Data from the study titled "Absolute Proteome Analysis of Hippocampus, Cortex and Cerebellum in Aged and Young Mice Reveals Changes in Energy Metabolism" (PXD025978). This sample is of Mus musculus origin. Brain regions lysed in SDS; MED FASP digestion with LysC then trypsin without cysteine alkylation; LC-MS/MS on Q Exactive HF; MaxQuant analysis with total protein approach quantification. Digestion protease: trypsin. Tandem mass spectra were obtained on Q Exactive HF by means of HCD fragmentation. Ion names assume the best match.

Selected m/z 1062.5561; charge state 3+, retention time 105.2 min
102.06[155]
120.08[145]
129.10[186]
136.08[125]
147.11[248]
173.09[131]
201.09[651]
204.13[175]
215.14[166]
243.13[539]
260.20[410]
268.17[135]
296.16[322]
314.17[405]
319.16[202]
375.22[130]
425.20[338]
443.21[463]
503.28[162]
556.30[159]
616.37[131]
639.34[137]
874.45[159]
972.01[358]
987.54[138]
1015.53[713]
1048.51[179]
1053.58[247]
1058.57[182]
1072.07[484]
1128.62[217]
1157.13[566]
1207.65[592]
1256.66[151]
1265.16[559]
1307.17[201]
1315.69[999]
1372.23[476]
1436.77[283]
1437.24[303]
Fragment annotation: 102.06 -> a1 | 129.10 -> y1-18 | 147.11 -> y1 | 173.09 -> a2 | 201.09 -> b2 | 215.14 -> internal-LT | 243.13 -> internal-LE | 260.20 -> y2 | 296.16 -> b3-18 | 314.17 -> b3 | 375.22 -> y3 | 425.20 -> b4-18 | 443.21 -> b4 | 503.28 -> y4 | 556.30 -> b5 | 616.37 -> y5 | 639.34 -> b6-18 | 874.45 -> y7 | 972.01 -> y17^2 | 987.54 -> y8 | 1015.53 -> y18^2 | 1058.57 -> y9 | 1072.07 -> y19^2 | 1128.62 -> y20^2 | 1157.13 -> y21^2 | 1207.65 -> y22^2 | 1265.16 -> y23^2 | 1307.17 -> y24-17^2 | 1315.69 -> y24^2 | 1372.23 -> y25^2
Best candidate: EALELTDTGLLSGSEERVQVALEELQDLK
Estimated confidence: very high
Other possibilities: none
Elemental formula: C136H229N35O52 | Precursor error: +3.6 ppm | Bonds covered: 19 of 28 | Neutral mass: 3184.646 Da | Residues whose order the peaks leave open: E1-A2, G13-V20